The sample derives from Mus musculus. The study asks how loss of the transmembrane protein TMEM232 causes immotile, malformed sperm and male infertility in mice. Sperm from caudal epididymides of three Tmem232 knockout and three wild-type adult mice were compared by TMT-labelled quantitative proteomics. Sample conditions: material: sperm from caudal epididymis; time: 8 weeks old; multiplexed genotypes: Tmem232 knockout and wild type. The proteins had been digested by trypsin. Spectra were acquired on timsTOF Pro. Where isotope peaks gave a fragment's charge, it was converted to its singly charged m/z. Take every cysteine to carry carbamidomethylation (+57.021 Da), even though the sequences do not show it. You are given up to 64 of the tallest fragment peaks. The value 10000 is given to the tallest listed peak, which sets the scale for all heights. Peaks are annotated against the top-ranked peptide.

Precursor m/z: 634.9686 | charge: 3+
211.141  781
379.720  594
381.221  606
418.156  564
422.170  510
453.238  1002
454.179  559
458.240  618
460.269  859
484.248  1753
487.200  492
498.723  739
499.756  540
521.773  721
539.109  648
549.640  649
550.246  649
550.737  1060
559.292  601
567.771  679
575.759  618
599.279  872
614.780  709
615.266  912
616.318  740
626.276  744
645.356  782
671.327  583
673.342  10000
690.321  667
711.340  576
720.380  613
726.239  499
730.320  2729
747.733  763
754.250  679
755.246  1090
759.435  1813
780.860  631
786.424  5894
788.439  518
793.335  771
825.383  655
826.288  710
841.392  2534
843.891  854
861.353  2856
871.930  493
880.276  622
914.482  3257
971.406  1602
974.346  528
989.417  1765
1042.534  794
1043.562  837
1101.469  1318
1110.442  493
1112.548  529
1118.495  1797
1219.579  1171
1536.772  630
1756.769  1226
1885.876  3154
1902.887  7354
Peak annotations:
m/z 673.342: b6
m/z 1902.887: p
m/z 786.424: b7
m/z 914.482: b8
m/z 861.353: y7
m/z 730.320: y6
m/z 989.417: y8
m/z 484.248: y4
m/z 971.406: y8-H2O
m/z 1756.769: b15
m/z 550.737: y9-NH3 2+
m/z 599.279: y5
m/z 1042.534: b9
m/z 616.318: b5
m/z 521.773: b9 2+
m/z 825.383: y14 2+
m/z 550.246: y9-H2O 2+
m/z 422.170: y7-H2O 2+
What it could be:
#1 RPFSQGLQQMMDHEAK (0.99)
Calculated monoisotopic mass: 1901.8876 Da; Error: -1.9 ppm; Explained intensity: 54%; Bond coverage: 10 of 15; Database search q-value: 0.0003; Source protein: Mitochondrial inner membrane m-AAA protease component paraplegin (Spg7, Q3ULF4); Location: 689-704; Taxon: Mus musculus; Measured neutral mass: 1901.884 Da; Order not fixed by the main ion series: R1-P2, F3-Q5, H13-A15